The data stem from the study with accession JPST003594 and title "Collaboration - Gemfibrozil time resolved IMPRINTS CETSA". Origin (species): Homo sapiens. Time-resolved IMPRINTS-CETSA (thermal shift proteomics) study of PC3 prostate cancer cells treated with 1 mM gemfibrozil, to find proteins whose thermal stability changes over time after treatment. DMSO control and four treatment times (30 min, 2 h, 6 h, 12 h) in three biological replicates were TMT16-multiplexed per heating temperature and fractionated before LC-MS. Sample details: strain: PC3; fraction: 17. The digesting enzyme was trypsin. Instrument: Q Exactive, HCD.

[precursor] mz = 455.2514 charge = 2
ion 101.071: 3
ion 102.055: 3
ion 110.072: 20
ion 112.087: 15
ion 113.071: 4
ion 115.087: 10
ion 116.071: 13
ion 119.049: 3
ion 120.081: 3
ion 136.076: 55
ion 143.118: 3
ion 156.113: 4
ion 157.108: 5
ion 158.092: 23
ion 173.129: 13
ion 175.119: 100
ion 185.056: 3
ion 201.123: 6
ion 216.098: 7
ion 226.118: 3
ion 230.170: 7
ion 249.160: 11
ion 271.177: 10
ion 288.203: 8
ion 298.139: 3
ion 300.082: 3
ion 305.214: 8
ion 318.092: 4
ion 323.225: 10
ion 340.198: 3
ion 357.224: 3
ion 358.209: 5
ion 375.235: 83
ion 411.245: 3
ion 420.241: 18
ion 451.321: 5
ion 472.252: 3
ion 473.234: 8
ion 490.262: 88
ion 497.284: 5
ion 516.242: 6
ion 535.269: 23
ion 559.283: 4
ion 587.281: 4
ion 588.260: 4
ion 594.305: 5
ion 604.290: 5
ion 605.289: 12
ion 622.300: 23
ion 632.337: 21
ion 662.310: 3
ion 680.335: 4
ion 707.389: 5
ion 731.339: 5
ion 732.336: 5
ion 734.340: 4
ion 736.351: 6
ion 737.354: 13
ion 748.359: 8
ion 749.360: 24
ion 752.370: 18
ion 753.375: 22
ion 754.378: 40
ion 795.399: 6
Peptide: RTNYSLR
ID confidence: 85%
Other contenders: something unlisted 15%
PTMs: none; Chemical formula: C38H64N14O12; Matched intensity: 48%; Cleavages seen: 4 of 6; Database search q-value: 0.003; Protein match: Capping protein-inhibiting regulator of actin dynamics (CRACD, Q6ZU35); Measured neutral mass: 908.488 Da
Ions assigned:
m/z 175.119: y1
m/z 375.235: y3
m/z 136.076: Imm-Y
m/z 535.269: b4
m/z 158.092: y1-NH3
m/z 622.300: b5
m/z 753.375: y6
m/z 112.087: Imm-R-NH3
m/z 173.129: SL-CO internal
m/z 271.177: y2-NH3
m/z 288.203: y2
m/z 216.098: TN internal
m/z 736.351: y6-NH3
m/z 201.123: SL internal
m/z 358.209: y3-NH3
m/z 604.290: b5-H2O
m/z 157.108: y1-H2O
m/z 357.224: y3-H2O